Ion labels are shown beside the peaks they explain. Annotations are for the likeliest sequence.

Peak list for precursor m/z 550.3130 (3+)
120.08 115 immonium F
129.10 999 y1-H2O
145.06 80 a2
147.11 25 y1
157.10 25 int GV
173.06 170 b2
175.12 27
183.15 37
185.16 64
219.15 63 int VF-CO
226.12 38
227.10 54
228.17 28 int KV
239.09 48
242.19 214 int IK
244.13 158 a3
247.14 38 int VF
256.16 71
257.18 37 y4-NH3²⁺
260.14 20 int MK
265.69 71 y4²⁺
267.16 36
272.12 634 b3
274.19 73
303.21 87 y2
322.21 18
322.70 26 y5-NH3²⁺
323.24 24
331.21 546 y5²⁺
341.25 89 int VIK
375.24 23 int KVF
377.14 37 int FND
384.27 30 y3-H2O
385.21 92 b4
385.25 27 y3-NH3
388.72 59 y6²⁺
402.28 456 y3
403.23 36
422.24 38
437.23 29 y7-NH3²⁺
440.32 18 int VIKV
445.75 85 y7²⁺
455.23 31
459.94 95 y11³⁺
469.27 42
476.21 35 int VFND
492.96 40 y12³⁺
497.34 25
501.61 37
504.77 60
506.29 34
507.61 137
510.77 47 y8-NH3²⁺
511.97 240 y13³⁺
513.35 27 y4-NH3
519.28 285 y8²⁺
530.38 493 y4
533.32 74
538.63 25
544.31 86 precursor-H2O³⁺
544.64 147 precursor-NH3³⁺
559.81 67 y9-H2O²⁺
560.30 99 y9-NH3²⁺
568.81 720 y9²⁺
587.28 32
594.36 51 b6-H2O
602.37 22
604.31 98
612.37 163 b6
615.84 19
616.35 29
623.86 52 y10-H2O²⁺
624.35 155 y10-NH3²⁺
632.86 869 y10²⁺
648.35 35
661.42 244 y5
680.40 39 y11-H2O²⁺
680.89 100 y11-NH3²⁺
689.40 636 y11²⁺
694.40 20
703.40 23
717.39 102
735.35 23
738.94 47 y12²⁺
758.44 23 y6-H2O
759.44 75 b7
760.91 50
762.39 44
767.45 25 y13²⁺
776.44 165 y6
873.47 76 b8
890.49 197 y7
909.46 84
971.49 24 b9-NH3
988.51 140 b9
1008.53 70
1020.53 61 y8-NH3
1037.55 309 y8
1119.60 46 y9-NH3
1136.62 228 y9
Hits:
- DGVIKVFNDMKVRK	0.99
Mods: none
Chemical formula: C73H125N21O20S
Calculated monoisotopic mass: 1647.9130 Da
Mass error: +2.5 ppm
Intensity explained: 86%
Protein's organism: Homo sapiens
Precursor neutral mass: 1647.917 Da
Order not fixed by the main ion series: none

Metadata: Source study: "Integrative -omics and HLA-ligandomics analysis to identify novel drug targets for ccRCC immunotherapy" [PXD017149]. Biological source: Homo sapiens. The peptides were analyzed without enzymatic digestion. These are HCD spectra acquired on LTQ Orbitrap.